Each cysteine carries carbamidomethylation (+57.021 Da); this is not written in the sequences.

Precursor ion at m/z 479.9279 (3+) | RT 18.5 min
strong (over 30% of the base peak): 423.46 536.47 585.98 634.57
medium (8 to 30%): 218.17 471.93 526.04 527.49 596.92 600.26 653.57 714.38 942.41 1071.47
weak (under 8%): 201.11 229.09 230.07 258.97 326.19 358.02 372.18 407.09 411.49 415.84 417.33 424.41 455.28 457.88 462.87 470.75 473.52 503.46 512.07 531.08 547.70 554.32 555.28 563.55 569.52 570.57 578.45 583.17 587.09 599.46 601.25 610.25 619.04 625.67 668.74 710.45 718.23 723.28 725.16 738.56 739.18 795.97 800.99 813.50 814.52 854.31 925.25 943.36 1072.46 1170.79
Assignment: GIPVEEVNPREAK [99%]
PTMs: none; Intensity explained: 60%; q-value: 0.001; Protein: Sodium/potassium-transporting ATPase subunit alpha (eat-6, Q27461); Protein positions: 622-634; Organism: Caenorhabditis elegans
Fragment ions:
| m/z | ion |
|---|---|
| 423.46 | y11+++ |
| 634.57 | y11++ |
| 536.47 | y9++ |
| 585.98 | y10++ |
| 527.49 | y9-H2O++ |
| 1071.47 | y9 |
| 714.38 | y6 |
| 471.93 | y8++ |
| 600.26 | y5 |
| 942.41 | y8 |
| 218.17 | y2 |
| 813.50 | y7 |
| 1072.46 | y9 M+1 |
| 814.52 | y7 M+1 |
| 201.11 | y2-NH3 |
| 943.36 | y8 M+1 |

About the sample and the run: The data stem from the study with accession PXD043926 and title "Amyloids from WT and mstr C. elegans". Organism(s): Caenorhabditis elegans. Sample details: strain: N2; genotype: wild type; material: whole worms; time: young adult; extract: amyloid enrichment (water-recovered, NaCl-precipitated insoluble fraction). enzyme=trypsin. Fragmentation by HCD; spectra measured on Orbitrap Fusion Lumos. Expect fragment mass errors of up to 0.5 m/z.